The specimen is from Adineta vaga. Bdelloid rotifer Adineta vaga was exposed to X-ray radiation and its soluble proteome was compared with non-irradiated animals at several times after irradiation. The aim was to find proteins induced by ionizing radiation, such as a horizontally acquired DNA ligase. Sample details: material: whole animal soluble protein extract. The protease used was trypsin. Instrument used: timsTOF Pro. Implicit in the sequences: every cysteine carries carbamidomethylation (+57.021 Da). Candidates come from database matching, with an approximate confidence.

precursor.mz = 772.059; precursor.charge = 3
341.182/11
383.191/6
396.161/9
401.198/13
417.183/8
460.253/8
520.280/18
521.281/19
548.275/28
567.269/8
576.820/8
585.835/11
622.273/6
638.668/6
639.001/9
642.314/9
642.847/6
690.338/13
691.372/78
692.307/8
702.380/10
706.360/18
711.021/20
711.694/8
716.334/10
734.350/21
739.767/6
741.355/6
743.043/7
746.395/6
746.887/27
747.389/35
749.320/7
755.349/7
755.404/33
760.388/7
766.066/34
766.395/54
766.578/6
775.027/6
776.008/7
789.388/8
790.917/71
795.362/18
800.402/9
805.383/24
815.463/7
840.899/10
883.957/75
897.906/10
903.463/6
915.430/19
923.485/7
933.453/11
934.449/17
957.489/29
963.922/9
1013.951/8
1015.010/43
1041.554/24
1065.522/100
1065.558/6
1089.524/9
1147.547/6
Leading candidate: ALTDFWAQPDKPEIEIQQGK
P(correct): 99%
Close rivals: none close
Calculated mass: 2313.1641 Da; Matched intensity: 75%; Bonds covered: 12 of 19; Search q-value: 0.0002; Termini: one end was not made by the enzyme
Annotation:
341.182/11 internal PDK
383.191/6 b4-H2O
396.161/9 ?
401.198/13 b4
417.183/8 ?
460.253/8 y4
520.280/18 a5
521.281/19 y9 2+
548.275/28 b5
567.269/8 ?
576.820/8 y10-NH3 2+
585.835/11 ?
622.273/6 ?
638.668/6 ?
639.001/9 ?
642.314/9 ?
642.847/6 y11 2+
690.338/13 ?
691.372/78 y12 2+
692.307/8 ?
702.380/10 y6
706.360/18 a6
711.021/20 ?
711.694/8 ?
716.334/10 b6-H2O
734.350/21 b6
739.767/6 ?
741.355/6 b13-H2O 2+
743.043/7 ?
746.395/6 y13-H2O 2+
746.887/27 y13-NH3 2+
747.389/35 y13-NH3 2+ isotope
749.320/7 ?
755.349/7 ?
755.404/33 y13 2+
760.388/7 ?
766.066/34 parent-H2O 3+
766.395/54 parent-NH3 3+
766.578/6 ?
775.027/6 ?
776.008/7 ?
789.388/8 ?
790.917/71 y14 2+
795.362/18 ?
800.402/9 ?
805.383/24 b7
815.463/7 y7
840.899/10 ?
883.957/75 y15 2+
897.906/10 ?
903.463/6 ?
915.430/19 b8-H2O
923.485/7 ?
933.453/11 b8
934.449/17 ?
957.489/29 y16 2+
963.922/9 ?
1013.951/8 ?
1015.010/43 y17 2+
1041.554/24 y9
1065.522/100 y18 2+
1065.558/6 ?
1089.524/9 ?
1147.547/6 ?